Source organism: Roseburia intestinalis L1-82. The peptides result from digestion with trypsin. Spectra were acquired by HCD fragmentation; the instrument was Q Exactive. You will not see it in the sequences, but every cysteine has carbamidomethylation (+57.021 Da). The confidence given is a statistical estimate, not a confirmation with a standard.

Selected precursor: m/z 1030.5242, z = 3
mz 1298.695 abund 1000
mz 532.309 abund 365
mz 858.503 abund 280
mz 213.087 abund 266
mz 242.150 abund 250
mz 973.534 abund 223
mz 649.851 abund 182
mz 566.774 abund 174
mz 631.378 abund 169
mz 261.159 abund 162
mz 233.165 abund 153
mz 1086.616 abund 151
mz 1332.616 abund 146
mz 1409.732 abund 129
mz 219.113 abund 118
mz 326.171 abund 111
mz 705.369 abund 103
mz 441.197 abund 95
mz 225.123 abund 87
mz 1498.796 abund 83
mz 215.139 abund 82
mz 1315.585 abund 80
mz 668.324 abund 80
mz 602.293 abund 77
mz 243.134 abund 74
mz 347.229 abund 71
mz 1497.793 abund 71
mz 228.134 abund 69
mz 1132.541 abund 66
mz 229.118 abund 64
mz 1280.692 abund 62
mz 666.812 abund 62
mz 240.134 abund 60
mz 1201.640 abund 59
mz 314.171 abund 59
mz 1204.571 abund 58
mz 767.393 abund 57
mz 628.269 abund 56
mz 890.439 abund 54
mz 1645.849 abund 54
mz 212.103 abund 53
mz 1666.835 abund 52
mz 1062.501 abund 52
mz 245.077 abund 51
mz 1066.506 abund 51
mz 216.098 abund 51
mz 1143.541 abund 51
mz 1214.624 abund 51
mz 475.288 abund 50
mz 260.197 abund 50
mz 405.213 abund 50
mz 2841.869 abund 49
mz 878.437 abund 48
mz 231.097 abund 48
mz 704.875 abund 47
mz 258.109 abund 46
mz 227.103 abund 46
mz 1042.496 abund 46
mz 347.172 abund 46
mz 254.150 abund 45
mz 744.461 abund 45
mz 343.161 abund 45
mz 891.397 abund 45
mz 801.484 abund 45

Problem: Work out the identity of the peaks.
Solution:
213.087 → internal PD
215.139 → internal EL-CO
216.098 → internal GAS
219.113 → internal FA
225.123 → b_2-NH3
228.134 → internal GGL
229.118 → internal DI
233.165 → internal LF-CO
242.150 → b_2
243.134 → internal EL
260.197 → y_2
261.159 → internal LF
314.171 → internal AEL
326.171 → internal PDI
343.161 → internal IDGG
347.172 → internal FAQ
347.229 → y_3
405.213 → b_3
441.197 → internal PDID
475.288 → y_5
532.309 → y_6
631.378 → y_7
649.851 → y_14 2+
704.875 → y_15-H2O 2+
744.461 → y_8
801.484 → y_9
858.503 → y_10
890.439 → b_9
973.534 → y_11
1086.616 → y_12
1132.541 → b_12
1201.640 → y_13
1280.692 → y_14-H2O
1298.695 → y_14
1315.585 → b_14-NH3
1332.616 → b_14
1409.732 → y_15-NH3
1497.793 → y_16
1498.796 → y_16 isotope

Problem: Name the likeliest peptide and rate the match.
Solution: IQYGGSVNAGNAAELFAQPDIDGGLVGGASLK (confident, 99%)